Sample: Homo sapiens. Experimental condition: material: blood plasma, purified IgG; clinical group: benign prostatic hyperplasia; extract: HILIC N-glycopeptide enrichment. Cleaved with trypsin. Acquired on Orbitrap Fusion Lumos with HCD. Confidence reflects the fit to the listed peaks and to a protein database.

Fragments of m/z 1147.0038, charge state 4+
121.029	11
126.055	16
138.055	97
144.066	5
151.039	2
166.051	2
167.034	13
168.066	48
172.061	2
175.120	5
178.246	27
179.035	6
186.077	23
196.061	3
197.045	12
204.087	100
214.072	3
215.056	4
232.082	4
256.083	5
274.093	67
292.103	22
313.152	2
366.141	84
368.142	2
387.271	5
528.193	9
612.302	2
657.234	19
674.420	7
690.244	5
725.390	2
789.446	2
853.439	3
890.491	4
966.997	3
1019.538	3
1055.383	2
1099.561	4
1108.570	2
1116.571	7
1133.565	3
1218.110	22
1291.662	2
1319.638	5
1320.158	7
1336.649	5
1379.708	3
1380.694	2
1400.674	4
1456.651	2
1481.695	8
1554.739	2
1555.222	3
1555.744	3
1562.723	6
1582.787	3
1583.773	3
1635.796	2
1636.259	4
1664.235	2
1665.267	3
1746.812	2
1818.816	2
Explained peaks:
- 175.120: y1
- 387.271: y3
- 674.420: y6
- 789.446: y7
- 890.491: y8
- 1019.538: y9
- 1133.565: y10
- 1379.708: y12
- 966.997: y17++
- 612.302: b6
- 725.390: b7
- 853.439: b8
- 1099.561: b10
- 1746.812: b16
- 1116.571: y10-NH3
- 138.055: oxonium HexNAc fragment
- 144.066: oxonium HexNAc fragment
- 168.066: oxonium HexNAc-2H2O
- 186.077: oxonium HexNAc-H2O
- 204.087: oxonium HexNAc
- 274.093: oxonium NeuAc-H2O
- 292.103: oxonium NeuAc
- 366.141: oxonium HexHexNAc
- 528.193: oxonium Hex2HexNAc
- 657.234: oxonium HexHexNAcNeuAc
- 1218.110: Y1++
- 1319.638: Y2++
- 1400.674: Y3++
- 1481.695: Y4++
- 1562.723: Y5++
- 313.152: internal-PTN
Call: LDAPTNLQFVN[Glycan:HexNAc4Hex5Fuc1NeuAc2]ETDSTVLVR as its M+2 isotope 90%
PTMs: an N-glycan of composition HexNAc4Hex5Fuc1NeuAc2 on N11; Chemical formula: C187H304N32O99; Monoisotopic mass: 4581.9737 Da; Backbone bonds with an ion: 12 of 19; Source protein: Fibronectin (FN1, P02751); Residues: 997-1016